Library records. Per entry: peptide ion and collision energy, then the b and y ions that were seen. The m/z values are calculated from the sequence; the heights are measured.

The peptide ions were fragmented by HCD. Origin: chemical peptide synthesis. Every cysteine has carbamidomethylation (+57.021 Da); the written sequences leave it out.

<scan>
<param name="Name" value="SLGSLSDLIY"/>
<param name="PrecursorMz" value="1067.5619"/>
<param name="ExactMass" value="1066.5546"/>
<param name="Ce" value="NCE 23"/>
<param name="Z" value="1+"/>
<moz>201.123 258.145 295.165 345.177 408.249 458.261 523.276 545.293 610.308 660.320 723.392 773.404 810.424 867.446 886.488 980.530</moz>
<int>5 7 14 27 5 70 5 69 49 294 27 862 14 60 999 3</int>
<assignment>"b2" "b3" "y2" "b4" "y3" "b5" "y4" "b6" "y5" "b7" "y6" "b8" "y7" "y8" "b9" "y9"</assignment>
</scan>

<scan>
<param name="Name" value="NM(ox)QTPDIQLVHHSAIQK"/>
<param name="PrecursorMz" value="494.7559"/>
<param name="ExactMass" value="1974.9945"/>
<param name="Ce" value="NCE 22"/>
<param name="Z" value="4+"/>
<moz>147.113 262.086 273.666 275.171 307.175 342.195 344.870 387.556 390.144 410.725 425.251 460.259 477.566 491.192 495.944 506.577 516.801 529.626 546.325 567.951 572.313 580.830 610.637 621.324 637.372 647.316 683.383 694.886 703.272 715.846 743.412 793.936 816.356 820.442 919.511 944.414</moz>
<int>35 186 10 16 4 31 34 118 60 159 291 404 9 433 410 11 999 300 38 12 639 893 34 53 232 8 45 133 483 7 155 8 64 20 7 30</int>
<assignment>"y1" "b2" "y5^2" "y2" "y8^3" "y6^2" "y9^3" "y10^3" "b3" "y7^2" "y11^3" "y8^2" "b12^3" "b4" "y13^3" "b13^3" "y9^2" "y14^3" "y5" "b15^3" "y15^3" "y10^2" "b16^3" "y16^3" "y11^2" "b11^2" "y6" "y12^2" "b6" "b12^2" "y13^2" "y14^2" "b7" "y7" "y8" "b8"</assignment>
</scan>

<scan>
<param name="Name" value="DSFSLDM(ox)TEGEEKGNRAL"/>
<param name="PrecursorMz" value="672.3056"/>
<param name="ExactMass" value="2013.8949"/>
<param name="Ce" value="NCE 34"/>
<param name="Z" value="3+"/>
<moz>132.102 203.066 350.135 487.257 530.305 602.302 658.399 675.820 733.333 787.442 789.875 833.391 916.485 973.506 1102.549 1203.596</moz>
<int>653 428 764 201 993 462 416 547 824 441 410 713 320 999 385 310</int>
<assignment>"y1" "b2" "b3" "y9^2" "y5" "y11^2" "y6" "y12^2" "y13^2" "y7" "y14^2" "y15^2" "y8" "y9" "y10" "y11"</assignment>
</scan>

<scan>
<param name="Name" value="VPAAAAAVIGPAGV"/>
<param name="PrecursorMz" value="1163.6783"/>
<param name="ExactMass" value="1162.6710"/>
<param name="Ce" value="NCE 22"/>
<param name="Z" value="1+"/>
<moz>339.203 343.198 400.219 410.240 481.277 513.303 552.314 612.372 651.382 683.409 754.446 764.466 821.488 825.483 896.520 918.541 967.557 989.578 1046.599 1064.610</moz>
<int>6 27 42 17 41 119 342 77 716 45 27 999 548 15 15 15 9 119 83 9</int>
<assignment>"b4" "y4" "y5" "b5" "b6" "y6" "b7" "y7" "b8" "y8" "y9" "b9" "b10" "y10" "y11" "b11" "y12" "b12" "b13" "y13"</assignment>
</scan>

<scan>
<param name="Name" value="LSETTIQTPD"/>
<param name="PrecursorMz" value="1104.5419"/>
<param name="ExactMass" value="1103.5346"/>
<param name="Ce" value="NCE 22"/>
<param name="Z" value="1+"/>
<moz>231.098 332.145 431.214 460.204 532.261 573.288 645.345 674.336 773.404 775.383 874.452 904.426 971.504</moz>
<int>65 25 10 205 79 54 182 44 282 20 999 14 27</int>
<assignment>"y2" "y3" "b4" "y4" "b5" "y5" "b6" "y6" "b7" "y7" "b8" "y8" "b9"</assignment>
</scan>

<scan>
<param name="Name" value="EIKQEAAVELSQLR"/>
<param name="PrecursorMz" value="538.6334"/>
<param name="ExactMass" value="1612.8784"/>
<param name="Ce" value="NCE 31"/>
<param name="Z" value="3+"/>
<moz>175.119 243.134 252.150 288.203 308.692 314.669 350.187 371.229 373.214 385.706 416.262 422.748 435.240 499.287 499.761 503.294 556.303 616.378 628.330 686.383 699.367 720.391 745.420 770.404 844.489 869.473 915.526 986.563 998.515 1115.605</moz>
<int>131 47 43 149 55 8 63 10 8 77 172 28 34 19 36 999 8 910 70 42 99 4 948 288 187 65 71 3 77 4</int>
<assignment>"y1" "b2" "y4^2" "y2" "y5^2" "b5^2" "b6^2" "b3" "y6^2" "b7^2" "y3" "y7^2" "b8^2" "b4" "b9^2" "y4" "b10^2" "y5" "b5" "y12^2" "b6" "b13^2" "y6" "b7" "y7" "b8" "y8" "y9" "b9" "y10"</assignment>
</scan>

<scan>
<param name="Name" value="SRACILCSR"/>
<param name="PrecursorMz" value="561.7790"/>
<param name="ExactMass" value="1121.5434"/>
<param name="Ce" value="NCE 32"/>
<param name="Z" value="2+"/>
<moz>175.119 244.140 262.151 294.650 315.178 351.192 404.694 422.182 431.207 440.212 475.208 518.263 535.266 588.292 648.350 701.376 808.380 861.407 879.418 948.439</moz>
<int>431 256 172 29 111 44 38 280 25 23 136 136 633 361 345 606 398 246 999 139</int>
<assignment>"y1" "b2" "y2" "b5^2" "b3" "b6^2" "y6^2" "y3" "b7^2" "y7^2" "b4" "y8^2" "y4" "b5" "y5" "b6" "y6" "b7" "y7" "b8"</assignment>
</scan>